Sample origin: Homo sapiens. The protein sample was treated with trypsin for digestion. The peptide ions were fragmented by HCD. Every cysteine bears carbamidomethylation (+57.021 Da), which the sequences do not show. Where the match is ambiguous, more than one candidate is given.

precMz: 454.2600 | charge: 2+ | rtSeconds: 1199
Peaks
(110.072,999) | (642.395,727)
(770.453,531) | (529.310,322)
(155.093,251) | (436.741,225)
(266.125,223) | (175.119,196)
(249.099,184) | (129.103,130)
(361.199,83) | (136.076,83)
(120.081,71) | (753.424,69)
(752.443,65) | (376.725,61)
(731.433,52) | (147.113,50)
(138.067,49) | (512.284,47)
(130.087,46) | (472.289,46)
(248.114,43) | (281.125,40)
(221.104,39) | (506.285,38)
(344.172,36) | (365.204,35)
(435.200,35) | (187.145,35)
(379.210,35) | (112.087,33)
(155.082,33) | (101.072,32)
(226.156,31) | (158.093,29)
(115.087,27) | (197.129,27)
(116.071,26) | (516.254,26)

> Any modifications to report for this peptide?
The answer is no.

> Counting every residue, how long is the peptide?
Residues: 8.

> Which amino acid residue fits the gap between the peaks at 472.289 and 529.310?
Here the gap is 57.021, a match for glycine (G) with its residue mass of 57.021.

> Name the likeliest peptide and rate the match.
HQLGPSLR
Confidence in the match: very strong

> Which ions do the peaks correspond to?
y1 at 175.119, y4 at 472.289, y5 at 529.310, y6 at 642.395, y7 at 770.453, b2 at 266.125, b3 at 379.210, y1-NH3 at 158.093, y5-NH3 at 512.284, y7-H2O at 752.443, y7-NH3 at 753.424, y7-H2O^2+ at 376.725, b2-H2O at 248.114, b2-NH3 at 249.099, b3-H2O at 361.199, b5-NH3 at 516.254, internal GP at 155.082, immonium Q at 101.072, immonium H at 110.072, immonium R-NH3 at 112.087

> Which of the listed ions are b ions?
b2 and b3.